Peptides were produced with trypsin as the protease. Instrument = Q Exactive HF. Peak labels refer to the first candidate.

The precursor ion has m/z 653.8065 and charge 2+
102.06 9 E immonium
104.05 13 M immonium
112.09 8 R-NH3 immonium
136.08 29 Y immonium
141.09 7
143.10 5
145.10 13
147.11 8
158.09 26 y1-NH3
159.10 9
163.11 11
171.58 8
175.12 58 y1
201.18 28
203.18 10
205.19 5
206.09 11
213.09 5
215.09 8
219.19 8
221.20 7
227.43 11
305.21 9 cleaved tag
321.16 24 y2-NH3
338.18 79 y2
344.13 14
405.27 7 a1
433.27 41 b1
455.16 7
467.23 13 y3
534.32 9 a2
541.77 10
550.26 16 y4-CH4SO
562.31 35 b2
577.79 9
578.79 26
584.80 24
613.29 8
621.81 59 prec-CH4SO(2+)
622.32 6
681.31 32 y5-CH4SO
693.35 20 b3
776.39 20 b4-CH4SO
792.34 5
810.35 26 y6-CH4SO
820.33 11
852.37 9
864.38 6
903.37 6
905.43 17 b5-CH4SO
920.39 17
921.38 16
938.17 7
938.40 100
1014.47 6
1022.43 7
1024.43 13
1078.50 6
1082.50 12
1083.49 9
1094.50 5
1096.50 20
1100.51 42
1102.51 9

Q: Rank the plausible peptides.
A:
- (+304.21)-QEMM(+15.99)EYR (95%)

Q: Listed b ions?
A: b1, b2 and b3.

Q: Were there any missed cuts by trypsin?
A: No.